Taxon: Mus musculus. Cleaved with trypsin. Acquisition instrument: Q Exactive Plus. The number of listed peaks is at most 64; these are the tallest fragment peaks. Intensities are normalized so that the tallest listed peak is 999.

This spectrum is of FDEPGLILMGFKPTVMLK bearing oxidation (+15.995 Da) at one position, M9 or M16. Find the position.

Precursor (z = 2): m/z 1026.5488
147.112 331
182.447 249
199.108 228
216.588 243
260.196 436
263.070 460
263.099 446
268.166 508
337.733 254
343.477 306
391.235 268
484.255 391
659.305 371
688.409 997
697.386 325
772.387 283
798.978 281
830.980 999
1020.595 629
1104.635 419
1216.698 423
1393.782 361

What is seen for y3+ at 391.235 and y9+ at 1020.595 fits M9 and does not fit M16. With the modification at M9, the peptide reads FDEPGLILM(ox)GFKPTVMLK.

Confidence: confident
Explained peaks: 147.112 is y1+; 199.108 is internal PT; 260.196 is y2+; 263.099 is b2+; 268.166 is internal PGL; 391.235 is y3+; 659.305 is b6+; 688.409 is y6+; 772.387 is b7+; 798.978 is y15-CH4SO++; 830.980 is y15++; 1020.595 is y9+; 1393.782 is y12+